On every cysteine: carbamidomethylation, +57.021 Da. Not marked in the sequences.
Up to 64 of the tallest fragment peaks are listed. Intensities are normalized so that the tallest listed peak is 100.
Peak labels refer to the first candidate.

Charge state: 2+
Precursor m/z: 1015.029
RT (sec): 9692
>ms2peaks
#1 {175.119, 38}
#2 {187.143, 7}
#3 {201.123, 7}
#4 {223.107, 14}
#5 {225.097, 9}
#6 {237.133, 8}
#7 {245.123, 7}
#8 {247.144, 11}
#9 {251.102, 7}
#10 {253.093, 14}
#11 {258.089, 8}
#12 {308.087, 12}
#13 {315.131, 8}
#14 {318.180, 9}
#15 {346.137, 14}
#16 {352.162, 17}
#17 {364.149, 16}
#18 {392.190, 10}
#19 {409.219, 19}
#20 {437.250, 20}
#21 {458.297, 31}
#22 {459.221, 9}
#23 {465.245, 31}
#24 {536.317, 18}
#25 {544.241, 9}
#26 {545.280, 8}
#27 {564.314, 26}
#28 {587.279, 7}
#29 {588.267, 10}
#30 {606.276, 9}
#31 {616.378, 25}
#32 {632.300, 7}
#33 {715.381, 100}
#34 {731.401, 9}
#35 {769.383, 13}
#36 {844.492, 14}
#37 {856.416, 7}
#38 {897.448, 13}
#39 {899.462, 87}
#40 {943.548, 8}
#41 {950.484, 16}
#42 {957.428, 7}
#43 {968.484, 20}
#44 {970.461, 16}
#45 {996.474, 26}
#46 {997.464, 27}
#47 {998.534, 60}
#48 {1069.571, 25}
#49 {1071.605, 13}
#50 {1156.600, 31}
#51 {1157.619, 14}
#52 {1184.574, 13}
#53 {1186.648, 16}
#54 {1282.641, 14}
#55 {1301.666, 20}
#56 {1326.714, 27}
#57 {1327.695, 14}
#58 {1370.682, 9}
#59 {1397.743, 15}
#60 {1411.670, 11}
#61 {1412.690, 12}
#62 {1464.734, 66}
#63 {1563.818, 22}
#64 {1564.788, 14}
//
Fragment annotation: [(458.297, "y4"), (715.381, "y6"), (998.534, "y9"), (1069.571, "y10"), (1156.600, "y11"), (1326.714, "y13"), (1397.743, "y14"), (247.144, "b2"), (318.180, "b3"), (632.300, "b6"), (544.241, "b5-17"), (856.416, "b9-17"), (315.131, "int AEN")]
Match: VFAENAAGLSAPSVPCPLTK (prob. 0.90)
Mods: only the fixed ones | Chemical formula: C90H145N23O28S | Explained intensity: 28% | Backbone bonds with an ion: 9 of 19 | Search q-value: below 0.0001 | Protein: Titin isoform X1 (ttn.2, A0AC58GHF7) | Residues: 24755-24774 | Taxon: Danio rerio

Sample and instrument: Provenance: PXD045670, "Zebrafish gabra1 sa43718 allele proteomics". The material is from Danio rerio. Sample conditions: material: whole brain homogenate. Proteolytic enzyme: trypsin. The mass spectrometer was Q Exactive.